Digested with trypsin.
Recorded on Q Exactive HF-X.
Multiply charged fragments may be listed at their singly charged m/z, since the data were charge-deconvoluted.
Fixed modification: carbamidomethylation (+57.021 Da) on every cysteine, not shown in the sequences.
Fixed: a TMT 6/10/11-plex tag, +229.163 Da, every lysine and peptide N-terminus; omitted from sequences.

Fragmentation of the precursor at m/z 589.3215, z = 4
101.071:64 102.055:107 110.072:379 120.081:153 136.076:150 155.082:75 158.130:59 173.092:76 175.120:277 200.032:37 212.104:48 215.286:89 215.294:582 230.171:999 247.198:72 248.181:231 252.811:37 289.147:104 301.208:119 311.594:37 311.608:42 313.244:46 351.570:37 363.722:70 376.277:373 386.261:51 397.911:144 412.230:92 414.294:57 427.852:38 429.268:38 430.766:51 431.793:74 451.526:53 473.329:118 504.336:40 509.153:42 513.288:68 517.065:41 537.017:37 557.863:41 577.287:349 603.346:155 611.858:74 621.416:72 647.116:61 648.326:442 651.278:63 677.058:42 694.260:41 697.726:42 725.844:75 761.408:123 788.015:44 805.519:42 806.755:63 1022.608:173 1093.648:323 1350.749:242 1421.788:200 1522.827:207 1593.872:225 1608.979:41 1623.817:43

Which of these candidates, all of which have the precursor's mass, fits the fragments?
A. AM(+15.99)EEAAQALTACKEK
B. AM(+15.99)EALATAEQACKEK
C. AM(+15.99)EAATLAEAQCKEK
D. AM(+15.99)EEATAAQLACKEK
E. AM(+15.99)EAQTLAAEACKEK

Option B. Matching the b and y ions to the spectrum gives 6 for A, 12 for B, 8 for C, 6 for D and 8 for E.

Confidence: 0.99
Peak labels: cleaved tag at 230.17, b4+ at 648.33, y1+ at 376.28, b3+ at 577.29, y5+ at 1093.65, y7+ at 1350.75, y10+ at 1593.87, y9+ at 1522.83, y8+ at 1421.79, y4+ at 1022.61, b5+ at 761.41, b1+ at 301.21, immonium E at 102.06, y3++ at 431.79, b3-CH4SO+ at 513.29, immonium Q at 101.07